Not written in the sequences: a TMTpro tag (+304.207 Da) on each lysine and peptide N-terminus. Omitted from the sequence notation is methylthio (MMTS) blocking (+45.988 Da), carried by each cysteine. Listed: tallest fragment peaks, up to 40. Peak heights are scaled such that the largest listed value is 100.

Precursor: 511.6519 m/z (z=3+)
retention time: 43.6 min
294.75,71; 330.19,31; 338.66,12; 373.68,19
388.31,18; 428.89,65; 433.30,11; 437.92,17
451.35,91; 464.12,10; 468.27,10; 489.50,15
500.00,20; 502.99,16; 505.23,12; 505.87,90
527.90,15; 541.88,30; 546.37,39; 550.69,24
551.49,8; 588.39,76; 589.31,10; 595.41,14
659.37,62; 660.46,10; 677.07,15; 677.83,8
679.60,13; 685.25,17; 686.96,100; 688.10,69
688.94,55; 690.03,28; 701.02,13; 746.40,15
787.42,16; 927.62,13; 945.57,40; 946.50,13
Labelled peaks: 451.35 y1 +K, 588.39 y2 +H, 294.75 y2^2, 659.37 y3 +A, 746.40 y4 +S, 373.68 y4^2, 550.69 y7^2 +LLQ, 433.30 b1 +Q, 546.37 b2 +L, 787.42 b4 +LQ, 945.57 b6 +SA, 541.88 b7^2 +H, 428.89 b5-H2O^2 or y5-H2O^2, 437.92 y5^2 or b5^2, 505.87 p-H2O^3, 589.31 y2 isotope, 660.46 y3 isotope, 946.50 b6 isotope
Candidates, best first: {"QLLQSAHK": "99%"}
Modified residues: only the fixed ones; Molecular formula: C56[13C]14H119N15[15N]4O18; Calculated mass: 1531.9332 Da; Precursor error: +0.5 ppm; Matched intensity: 58%; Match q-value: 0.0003; Taxon: Homo sapiens; Neutral mass: 1531.934 Da; Order taken from the database: L3-Q4

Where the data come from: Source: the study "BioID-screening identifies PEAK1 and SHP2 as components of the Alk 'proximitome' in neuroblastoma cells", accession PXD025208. Derived from Homo sapiens. Experimental condition: strain: neuroblastoma cell line expressing inducible ALK-BirA*; material: cells; extract: streptavidin pull-down of biotinylated proteins. Proteins were subjected to digestion with trypsin. Instrument: Orbitrap Fusion Lumos (fragmentation by CID). Low-resolution MS/MS; allow 0.5 m/z on fragment masses.